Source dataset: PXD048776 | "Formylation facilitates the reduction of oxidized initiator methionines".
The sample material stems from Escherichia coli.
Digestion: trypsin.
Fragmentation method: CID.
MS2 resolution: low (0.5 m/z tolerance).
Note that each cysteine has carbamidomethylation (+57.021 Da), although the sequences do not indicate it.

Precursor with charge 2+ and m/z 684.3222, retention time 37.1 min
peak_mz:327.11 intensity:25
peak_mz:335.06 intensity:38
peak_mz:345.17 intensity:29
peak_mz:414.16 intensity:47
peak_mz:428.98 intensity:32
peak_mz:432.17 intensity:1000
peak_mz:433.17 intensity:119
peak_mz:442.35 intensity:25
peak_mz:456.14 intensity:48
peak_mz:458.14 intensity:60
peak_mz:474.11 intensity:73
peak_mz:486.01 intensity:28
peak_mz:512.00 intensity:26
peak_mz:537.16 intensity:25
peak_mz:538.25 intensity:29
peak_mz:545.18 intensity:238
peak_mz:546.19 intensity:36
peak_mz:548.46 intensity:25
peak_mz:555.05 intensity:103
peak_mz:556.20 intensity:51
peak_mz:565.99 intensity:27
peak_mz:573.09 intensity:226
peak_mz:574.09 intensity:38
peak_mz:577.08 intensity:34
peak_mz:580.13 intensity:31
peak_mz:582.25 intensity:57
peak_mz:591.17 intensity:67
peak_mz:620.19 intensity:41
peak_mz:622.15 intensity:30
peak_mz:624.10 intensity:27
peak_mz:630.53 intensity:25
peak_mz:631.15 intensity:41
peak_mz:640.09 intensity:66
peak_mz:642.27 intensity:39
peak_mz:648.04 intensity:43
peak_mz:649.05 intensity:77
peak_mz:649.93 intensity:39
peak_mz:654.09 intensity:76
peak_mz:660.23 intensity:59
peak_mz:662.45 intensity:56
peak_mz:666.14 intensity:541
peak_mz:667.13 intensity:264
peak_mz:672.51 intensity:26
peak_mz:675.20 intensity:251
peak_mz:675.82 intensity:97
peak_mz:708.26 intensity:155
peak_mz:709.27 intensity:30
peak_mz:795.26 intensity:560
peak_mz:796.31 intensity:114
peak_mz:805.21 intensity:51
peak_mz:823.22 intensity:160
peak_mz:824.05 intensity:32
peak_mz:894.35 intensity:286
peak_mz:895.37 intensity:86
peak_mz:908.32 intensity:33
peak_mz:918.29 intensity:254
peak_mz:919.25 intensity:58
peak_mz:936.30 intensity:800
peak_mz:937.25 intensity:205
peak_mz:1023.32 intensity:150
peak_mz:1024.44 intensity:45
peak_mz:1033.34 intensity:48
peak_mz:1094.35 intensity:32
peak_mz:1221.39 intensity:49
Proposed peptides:
1. ADSAEVSM[Dioxidation]IPSTK: fairly high
Modified residues: dioxidation on M8; Formula: C55H94N14O24S; Precursor error: +0.9 ppm; Explained intensity: 75%; Bonds covered: 10 of 12; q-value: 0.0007; Order not fixed by the main ion series: A1-D2, S11-T12
Marked peaks: b4-H2O = 327.11; y3 = 335.06; b4 = 345.17; y4-H2O = 414.16; y4 = 432.17; y4 isotope = 433.17; b5-H2O = 456.14; b5 = 474.11; y5 = 545.18; y5 isotope = 546.19; b6-H2O = 555.05; b6-H2O isotope = 556.20; b6 = 573.09; b6 isotope = 574.09; y11 2+ = 591.17; b7-H2O = 642.27; b7 = 660.23; p-H2O 2+ = 675.20; y6 = 708.26; y6 isotope = 709.27; y7 = 795.26; y7 isotope = 796.31; b8-H2O = 805.21; b8 = 823.22; b8 isotope = 824.05; y8 = 894.35; y8 isotope = 895.37; a9 = 908.32; b9-H2O = 918.29; b9-H2O isotope = 919.25; b9 = 936.30; b9 isotope = 937.25; y9 = 1023.32; y9 isotope = 1024.44; b10 = 1033.34; y10 = 1094.35; b12 = 1221.39